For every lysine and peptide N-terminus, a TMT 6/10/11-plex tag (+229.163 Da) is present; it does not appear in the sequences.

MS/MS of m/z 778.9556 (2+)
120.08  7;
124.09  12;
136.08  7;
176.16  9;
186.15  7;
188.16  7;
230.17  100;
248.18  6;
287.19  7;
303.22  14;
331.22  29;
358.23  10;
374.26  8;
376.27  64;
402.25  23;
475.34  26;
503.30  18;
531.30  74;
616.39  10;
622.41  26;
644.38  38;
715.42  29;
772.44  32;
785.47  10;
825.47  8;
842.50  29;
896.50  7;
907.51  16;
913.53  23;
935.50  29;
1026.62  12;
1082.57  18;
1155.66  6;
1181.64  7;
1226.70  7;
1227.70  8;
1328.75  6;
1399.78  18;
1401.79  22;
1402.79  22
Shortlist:
1. TAELAGYFVK (very high)
Mods: only the fixed ones | Theoretical neutral mass: 1555.9016 Da | Error: -3.2 ppm | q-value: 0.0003
Fragment matches: 120.08 immonium F | 136.08 immonium Y | 230.17 whole tag | 303.22 a1 | 331.22 b1 | 374.26 a2 | 376.27 y1 | 402.25 b2 | 475.34 y2 | 503.30 a3 | 531.30 b3 | 616.39 a4 | 622.41 y3 | 644.38 b4 | 715.42 b5 | 772.44 b6 | 785.47 y4 | 825.47 y5-NH3 | 842.50 y5 | 896.50 y6-NH3 | 907.51 a7 | 913.53 y6 | 935.50 b7 | 1026.62 y7 | 1082.57 b8 | 1155.66 y8 | 1181.64 b9 | 1226.70 y9 | 1227.70 y9 M+1

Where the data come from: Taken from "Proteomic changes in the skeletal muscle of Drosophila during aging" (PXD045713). Taxon: Drosophila melanogaster. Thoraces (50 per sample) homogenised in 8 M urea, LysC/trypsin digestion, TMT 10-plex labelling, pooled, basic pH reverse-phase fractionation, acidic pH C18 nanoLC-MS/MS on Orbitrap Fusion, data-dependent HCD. The sample: run type: fraction series; strain: w1118; material: thorax (skeletal muscle), male; mixed conditions: age 1 week and 8 weeks; fraction: 3. For digestion, trypsin was used. Instrument and fragmentation method: Orbitrap Fusion, HCD.